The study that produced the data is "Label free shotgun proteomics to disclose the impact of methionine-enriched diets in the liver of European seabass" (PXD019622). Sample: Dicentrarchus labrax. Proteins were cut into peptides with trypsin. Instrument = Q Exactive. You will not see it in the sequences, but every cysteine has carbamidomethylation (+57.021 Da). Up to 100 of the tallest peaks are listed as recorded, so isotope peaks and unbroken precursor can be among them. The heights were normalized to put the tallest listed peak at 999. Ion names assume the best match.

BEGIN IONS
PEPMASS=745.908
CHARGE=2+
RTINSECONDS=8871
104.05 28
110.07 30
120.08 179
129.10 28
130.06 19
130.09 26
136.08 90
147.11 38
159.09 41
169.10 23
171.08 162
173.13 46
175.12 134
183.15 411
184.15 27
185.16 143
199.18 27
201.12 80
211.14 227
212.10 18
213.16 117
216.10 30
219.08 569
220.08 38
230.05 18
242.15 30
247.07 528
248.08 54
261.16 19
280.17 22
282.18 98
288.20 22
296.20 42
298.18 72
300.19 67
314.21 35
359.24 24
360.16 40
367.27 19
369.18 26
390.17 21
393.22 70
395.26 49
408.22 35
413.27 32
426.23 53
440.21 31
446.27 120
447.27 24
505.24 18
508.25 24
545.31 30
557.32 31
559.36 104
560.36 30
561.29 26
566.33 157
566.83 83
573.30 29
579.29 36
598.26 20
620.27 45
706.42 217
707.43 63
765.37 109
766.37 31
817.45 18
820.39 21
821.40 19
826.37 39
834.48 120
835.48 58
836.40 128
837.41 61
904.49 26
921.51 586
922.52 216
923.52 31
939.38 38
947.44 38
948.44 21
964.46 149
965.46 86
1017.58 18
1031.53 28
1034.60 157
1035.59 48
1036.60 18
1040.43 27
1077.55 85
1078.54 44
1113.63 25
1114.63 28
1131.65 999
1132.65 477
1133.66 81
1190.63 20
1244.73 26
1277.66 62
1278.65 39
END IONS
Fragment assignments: 175.12 y1 | 288.20 y2 | 359.24 y3 | 446.27 y4 | 559.36 y5 | 706.42 y6 | 834.48 y7 | 921.51 y8 | 1034.60 y9 | 1131.65 y10 | 566.33 y10++ | 1244.73 y11 | 247.07 b2 | 360.16 b3 | 817.45 y7-NH3 | 904.49 y8-NH3 | 1017.58 y9-NH3 | 1113.63 y10-H2O | 1114.63 y10-NH3 | 557.32 y10-H2O++ | 219.08 a2 | 173.13 int. LS-CO | 183.15 int. IP-CO | 201.12 int. LS | 211.14 int. IP | 216.10 int. SQ | 261.16 int. FI | 280.17 int. PLS-H2O | 298.18 int. PLS | 426.23 int. PLSQ | 573.30 int. PLSQF | 104.05 Imm-M | 120.08 Imm-F | 184.15 int. IP-CO isotope | 220.08 a2 isotope | 248.08 b2 isotope | 447.27 y4 isotope | 560.36 y5 isotope | 566.83 y10++ isotope | 707.43 y6 isotope | 835.48 y7 isotope | 922.52 y8 isotope | 923.52 y8 2nd isotope | 1035.59 y9 isotope | 1036.60 y9 2nd isotope | 1132.65 y10 isotope | 1133.66 y10 2nd isotope
Peptide: DMIPLSQFISALR
Posterior probability: 99%
Modifications: none
Chemical formula: C67H111N17O19S
Calculated mass: 1489.7963 Da
Intensity explained: 71%
Bond coverage: 11 of 12
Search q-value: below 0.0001